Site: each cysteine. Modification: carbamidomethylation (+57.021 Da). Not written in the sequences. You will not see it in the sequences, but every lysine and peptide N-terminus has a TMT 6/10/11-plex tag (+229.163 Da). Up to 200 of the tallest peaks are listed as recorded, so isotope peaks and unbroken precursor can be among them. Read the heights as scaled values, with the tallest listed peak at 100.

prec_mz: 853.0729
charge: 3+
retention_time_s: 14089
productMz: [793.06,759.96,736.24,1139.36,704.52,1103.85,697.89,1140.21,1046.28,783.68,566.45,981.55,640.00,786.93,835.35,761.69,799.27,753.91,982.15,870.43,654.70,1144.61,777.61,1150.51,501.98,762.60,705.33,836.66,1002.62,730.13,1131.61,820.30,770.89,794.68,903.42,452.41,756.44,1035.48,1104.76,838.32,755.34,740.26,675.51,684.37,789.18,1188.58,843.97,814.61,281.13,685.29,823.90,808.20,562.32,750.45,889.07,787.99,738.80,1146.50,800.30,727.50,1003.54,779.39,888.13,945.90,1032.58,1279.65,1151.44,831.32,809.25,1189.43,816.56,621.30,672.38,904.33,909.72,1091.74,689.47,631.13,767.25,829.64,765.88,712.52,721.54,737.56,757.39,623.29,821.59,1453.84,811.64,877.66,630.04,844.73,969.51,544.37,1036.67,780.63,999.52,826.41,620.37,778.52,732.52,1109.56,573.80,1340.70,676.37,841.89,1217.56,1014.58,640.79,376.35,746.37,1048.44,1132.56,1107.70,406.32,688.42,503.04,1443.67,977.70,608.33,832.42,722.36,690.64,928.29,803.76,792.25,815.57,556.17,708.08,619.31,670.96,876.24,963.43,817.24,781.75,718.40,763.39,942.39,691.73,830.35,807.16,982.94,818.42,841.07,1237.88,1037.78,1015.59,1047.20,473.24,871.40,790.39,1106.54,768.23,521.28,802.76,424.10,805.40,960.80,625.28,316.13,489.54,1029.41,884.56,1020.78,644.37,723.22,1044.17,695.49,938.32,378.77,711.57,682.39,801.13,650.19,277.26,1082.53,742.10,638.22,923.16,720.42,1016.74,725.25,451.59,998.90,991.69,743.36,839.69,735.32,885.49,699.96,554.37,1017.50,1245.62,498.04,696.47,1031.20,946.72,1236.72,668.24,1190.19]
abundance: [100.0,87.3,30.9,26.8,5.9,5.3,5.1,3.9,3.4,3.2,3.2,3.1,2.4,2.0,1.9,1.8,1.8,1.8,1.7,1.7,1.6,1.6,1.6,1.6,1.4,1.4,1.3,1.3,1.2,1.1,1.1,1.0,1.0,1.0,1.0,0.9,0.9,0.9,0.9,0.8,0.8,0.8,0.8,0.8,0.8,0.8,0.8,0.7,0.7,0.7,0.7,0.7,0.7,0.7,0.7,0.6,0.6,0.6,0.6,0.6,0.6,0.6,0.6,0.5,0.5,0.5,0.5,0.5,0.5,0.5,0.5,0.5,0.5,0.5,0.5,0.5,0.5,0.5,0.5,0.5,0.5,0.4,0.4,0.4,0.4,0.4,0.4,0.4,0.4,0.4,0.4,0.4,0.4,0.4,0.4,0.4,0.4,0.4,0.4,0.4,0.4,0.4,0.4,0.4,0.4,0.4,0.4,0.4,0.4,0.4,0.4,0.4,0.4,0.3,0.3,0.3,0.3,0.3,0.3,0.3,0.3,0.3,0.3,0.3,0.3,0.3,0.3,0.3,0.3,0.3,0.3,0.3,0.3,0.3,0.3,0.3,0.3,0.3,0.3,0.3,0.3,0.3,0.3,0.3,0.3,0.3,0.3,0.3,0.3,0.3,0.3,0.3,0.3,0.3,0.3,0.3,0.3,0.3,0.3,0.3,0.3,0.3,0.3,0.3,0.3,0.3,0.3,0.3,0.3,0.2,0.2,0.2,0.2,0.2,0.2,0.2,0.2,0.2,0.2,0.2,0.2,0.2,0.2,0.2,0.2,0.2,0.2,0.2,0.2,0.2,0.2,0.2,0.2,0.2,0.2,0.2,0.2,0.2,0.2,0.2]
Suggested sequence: GGPPFAFVEFEDPRDAEDAVY [90%]
Elemental formula: C115[13C]4H166N25[15N]O37 | Calculated monoisotopic mass: 2556.2012 Da | Mass error: -1.7 ppm | Taxon: Rattus norvegicus | Observed mass: 2556.197 Da | Termini: one end was not made by the enzyme
Peaks accounted for:
- b9++, 566.45
- b10++, 640.00
- b11++, 704.52
- b16++, 981.55
- b17++, 1046.28
- b18++, 1103.85
- b19++, 1139.36

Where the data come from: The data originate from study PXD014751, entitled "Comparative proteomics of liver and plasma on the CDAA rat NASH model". Taxon: Rattus norvegicus. Sample details: strain: Han Wistar (RjHan:WI); time: 12 weeks on diet; diet: CDAA and CSAA animals mixed in one TMT plex. The peptides result from digestion with trypsin. These are CID spectra acquired on Orbitrap Fusion Lumos. The fragment scans are low resolution (about ±0.5 m/z).